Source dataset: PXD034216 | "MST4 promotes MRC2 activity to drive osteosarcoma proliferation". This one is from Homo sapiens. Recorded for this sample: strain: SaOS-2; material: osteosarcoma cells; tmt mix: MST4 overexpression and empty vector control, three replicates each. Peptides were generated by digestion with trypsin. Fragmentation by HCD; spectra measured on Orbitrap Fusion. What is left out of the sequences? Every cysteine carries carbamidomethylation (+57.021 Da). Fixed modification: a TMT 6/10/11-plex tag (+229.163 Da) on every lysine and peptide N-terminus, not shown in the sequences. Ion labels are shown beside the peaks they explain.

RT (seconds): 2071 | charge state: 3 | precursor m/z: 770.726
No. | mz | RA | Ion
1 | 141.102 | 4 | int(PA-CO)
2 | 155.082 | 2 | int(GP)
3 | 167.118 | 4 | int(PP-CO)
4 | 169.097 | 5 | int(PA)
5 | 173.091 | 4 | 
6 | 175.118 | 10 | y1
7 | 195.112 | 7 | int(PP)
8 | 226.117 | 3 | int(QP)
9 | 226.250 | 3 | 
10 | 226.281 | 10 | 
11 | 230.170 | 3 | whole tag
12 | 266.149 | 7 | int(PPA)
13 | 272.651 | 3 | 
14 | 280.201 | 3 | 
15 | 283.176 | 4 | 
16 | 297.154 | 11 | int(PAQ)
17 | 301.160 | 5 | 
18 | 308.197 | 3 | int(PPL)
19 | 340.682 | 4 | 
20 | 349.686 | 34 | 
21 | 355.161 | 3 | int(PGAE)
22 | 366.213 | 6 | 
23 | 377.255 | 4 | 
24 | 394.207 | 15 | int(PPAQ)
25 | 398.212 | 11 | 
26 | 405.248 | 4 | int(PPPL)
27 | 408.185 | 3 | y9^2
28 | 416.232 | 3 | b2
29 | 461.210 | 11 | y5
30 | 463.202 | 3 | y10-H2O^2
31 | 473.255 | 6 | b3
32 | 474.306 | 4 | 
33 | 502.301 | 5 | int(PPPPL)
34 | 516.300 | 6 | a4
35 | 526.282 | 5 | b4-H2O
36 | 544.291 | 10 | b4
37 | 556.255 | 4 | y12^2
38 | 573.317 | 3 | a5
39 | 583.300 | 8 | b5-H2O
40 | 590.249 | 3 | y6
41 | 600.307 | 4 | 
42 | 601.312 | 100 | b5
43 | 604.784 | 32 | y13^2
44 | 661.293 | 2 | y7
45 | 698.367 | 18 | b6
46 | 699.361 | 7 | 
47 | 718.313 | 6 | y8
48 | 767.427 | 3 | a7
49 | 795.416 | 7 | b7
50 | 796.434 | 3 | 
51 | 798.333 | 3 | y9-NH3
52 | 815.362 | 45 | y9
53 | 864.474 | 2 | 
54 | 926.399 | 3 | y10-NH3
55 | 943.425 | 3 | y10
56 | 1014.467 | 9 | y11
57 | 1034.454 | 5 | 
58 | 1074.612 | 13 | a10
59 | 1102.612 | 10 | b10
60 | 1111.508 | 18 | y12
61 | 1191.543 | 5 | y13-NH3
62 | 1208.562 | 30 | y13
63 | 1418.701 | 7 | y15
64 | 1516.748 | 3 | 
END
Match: GEGAGPPPPLPPAQPGAEGGGDR
Estimated confidence: 99%
Explained intensity: 80%
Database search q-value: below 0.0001